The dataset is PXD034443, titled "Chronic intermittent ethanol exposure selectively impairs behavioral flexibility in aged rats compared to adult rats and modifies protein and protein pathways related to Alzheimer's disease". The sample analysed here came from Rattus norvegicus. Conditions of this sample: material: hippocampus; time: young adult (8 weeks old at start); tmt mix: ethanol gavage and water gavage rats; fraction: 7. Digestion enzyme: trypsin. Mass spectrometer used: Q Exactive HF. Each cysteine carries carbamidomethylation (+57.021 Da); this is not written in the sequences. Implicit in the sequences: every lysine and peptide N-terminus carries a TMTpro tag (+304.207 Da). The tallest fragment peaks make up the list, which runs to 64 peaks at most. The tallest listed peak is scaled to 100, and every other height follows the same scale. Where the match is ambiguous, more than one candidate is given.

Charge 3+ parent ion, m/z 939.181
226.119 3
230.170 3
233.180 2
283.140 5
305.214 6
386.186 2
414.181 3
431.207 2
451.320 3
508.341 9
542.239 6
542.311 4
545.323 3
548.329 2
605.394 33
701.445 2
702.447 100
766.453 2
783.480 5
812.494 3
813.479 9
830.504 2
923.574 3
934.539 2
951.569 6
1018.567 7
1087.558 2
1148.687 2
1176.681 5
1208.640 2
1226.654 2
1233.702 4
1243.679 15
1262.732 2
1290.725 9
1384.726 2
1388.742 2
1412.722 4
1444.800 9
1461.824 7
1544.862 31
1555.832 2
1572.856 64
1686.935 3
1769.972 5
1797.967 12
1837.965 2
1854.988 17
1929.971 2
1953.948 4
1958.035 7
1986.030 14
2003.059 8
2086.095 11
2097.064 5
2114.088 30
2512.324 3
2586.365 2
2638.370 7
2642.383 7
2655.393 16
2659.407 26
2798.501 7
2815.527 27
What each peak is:
702.447,y4+
1572.856,b13+
605.394,y3+
1544.862,a13+
2114.088,b18+
2815.527,prec+
1854.988,b16+
1243.679,y9+
1986.030,b17+
1797.967,b15+
2086.095,a18+
1290.725,b10+
1444.800,b12+
508.341,y2+
813.479,y5-NH3+
1018.567,y7+
1958.035,a17+
542.239,int. PQGMQ
305.214,tag ion
951.569,b6+
2097.064,b18-NH3+
1769.972,a15+
783.480,b4+
283.140,int. PQG
1176.681,b8+
1233.702,b9+
226.119,int. PQ
451.320,y1+
414.181,int. PQGM
923.574,a6+
1226.654,y9-NH3+
766.453,b4-NH3+
830.504,y5+
1555.832,b13-NH3+
934.539,b6-NH3+
1262.732,a10+
1837.965,b16-NH3+
1148.687,a8+
Top candidate: PPQRPAPQGGPGQPQGMQPPGK
Certainty: 99%
Chemical formula: C111[13C]14H201N33[15N]4O34S; Explained intensity: 79%; Bond coverage: 14 of 21; Protein: Synapsin-2 (Syn2, Q63537); Taxon: Rattus norvegicus; Neutral mass: 2814.521 Da; Cleavage: one end was not made by the enzyme; Stretches of unproven order: P1-R4, P5-A6, P7-Q8, P11-G12, P14-Q15